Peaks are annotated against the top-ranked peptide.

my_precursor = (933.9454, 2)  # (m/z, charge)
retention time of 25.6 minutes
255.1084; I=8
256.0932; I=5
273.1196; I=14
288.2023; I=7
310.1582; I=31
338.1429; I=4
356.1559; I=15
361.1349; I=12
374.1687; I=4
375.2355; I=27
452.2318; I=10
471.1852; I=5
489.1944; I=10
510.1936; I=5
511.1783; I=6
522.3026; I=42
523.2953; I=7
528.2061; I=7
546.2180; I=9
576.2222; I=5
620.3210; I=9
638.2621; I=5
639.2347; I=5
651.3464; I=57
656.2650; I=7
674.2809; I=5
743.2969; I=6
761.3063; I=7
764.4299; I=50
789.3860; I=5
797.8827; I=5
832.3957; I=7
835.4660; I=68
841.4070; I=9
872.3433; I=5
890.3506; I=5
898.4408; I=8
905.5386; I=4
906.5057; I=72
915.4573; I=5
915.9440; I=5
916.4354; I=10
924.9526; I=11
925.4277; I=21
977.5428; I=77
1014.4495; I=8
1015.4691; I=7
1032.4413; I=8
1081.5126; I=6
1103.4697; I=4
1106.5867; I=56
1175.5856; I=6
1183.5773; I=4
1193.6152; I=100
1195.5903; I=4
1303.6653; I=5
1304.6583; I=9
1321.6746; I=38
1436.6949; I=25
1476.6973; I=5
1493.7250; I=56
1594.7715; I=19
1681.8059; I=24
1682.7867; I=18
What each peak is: 288.2023 = y2; 375.2355 = y3; 522.3026 = y4; 651.3464 = y5; 764.4299 = y6; 835.4660 = y7; 906.5057 = y8; 977.5428 = y9; 1106.5867 = y10; 1193.6152 = y11; 1321.6746 = y12; 1436.6949 = y13; 1493.7250 = y14; 1594.7715 = y15; 797.8827 = y15²⁺; 1681.8059 = y16; 841.4070 = y16²⁺; 273.1196 = b3; 374.1687 = b4; 546.2180 = b6; 674.2809 = b7; 761.3063 = b8; 890.3506 = b9; 1103.4697 = b12; 1303.6653 = y12-H2O; 1304.6583 = y12-NH3; 1476.6973 = y14-NH3; 832.3957 = y16-H2O²⁺; 255.1084 = b3-H2O; 256.0932 = b3-NH3; 356.1559 = b4-H2O; 528.2061 = b6-H2O; 656.2650 = b7-H2O; 743.2969 = b8-H2O; 872.3433 = b9-H2O; 925.4277 = parent-NH3²⁺; 361.1349 = internal STGD
Possible identities:
* GQSTGDQSEAAALEFSLR [0.99]
Elemental formula: C77H123N23O31
Precursor error: +0.4 ppm
Bond coverage: 15 of 17
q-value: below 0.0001
Precursor neutral mass: 1865.876 Da
Order not shown by the fragments: G1-Q2, L17-R18

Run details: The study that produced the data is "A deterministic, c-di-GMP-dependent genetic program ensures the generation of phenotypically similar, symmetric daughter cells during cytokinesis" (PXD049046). Organism: Myxococcus xanthus. Cells with biotin 100 µM and cephalexin 35 µg/ml for 4 h; RIPA lysis, streptavidin bead enrichment, on-bead trypsin digest, C18 desalting; nanoLC C18 40 min gradient, Orbitrap Exploris 480, data-dependent acquisition. Proteolytic enzyme: trypsin. MS instrument: Orbitrap Exploris 480 | fragmentation: HCD.